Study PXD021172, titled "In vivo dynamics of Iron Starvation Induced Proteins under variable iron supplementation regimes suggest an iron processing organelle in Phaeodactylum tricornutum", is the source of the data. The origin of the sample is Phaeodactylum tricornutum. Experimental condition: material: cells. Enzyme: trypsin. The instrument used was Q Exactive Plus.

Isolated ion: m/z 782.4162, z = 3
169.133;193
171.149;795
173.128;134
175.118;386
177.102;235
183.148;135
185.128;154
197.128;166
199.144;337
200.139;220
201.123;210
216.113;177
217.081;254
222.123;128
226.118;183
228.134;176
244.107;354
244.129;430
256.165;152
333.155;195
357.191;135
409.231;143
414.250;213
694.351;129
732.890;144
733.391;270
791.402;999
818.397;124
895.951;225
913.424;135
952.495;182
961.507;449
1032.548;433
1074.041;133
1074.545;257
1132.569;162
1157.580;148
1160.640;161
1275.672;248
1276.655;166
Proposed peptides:
1. VVGWIAETDVDKAGLPGFVSER 90%
Mods: none
Formula: C106H165N27O33
Theoretical neutral mass: 2344.2063 Da
Error: +8.7 ppm
Matched intensity: 67%
Bond coverage: 11 of 21
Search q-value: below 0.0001
Protein match: Uncharacterized protein (PHATRDRAFT_47263, B7G3S5)
Organism: Phaeodactylum tricornutum
Precursor neutral mass: 2344.227 Da
Stretches of unproven order: A6-V10, G14-L15, G17-E21
Labelled peaks:
169.133;193 <unknown>
171.149;795 <a(2)>
173.128;134 <unknown>
175.118;386 <y(1)>
177.102;235 <unknown>
183.148;135 <unknown>
185.128;154 <internal-IA>
197.128;166 <unknown>
199.144;337 <b(2)>
200.139;220 <internal-KA>
201.123;210 <unknown>
216.113;177 <internal-GW-CO>
217.081;254 <internal-TD>
222.123;128 <unknown>
226.118;183 <unknown>
228.134;176 <unknown>
244.107;354 <internal-GW>
244.129;430 <internal-DK>
256.165;152 <b(3)>
333.155;195 <unknown>
357.191;135 <internal-GWI>
409.231;143 <unknown>
414.250;213 <unknown>
694.351;129 <y(6)>
732.890;144 <unknown>
733.391;270 <unknown>
791.402;999 <y(7)>
818.397;124 <unknown>
895.951;225 <y(17)++>
913.424;135 <unknown>
952.495;182 <y(18)++>
961.507;449 <y(9)>
1032.548;433 <y(10)>
1074.041;133 <y(20)++>
1074.545;257 <y(20)++ M+1>
1132.569;162 <unknown>
1157.580;148 <unknown>
1160.640;161 <y(11)>
1275.672;248 <y(12)>
1276.655;166 <unknown>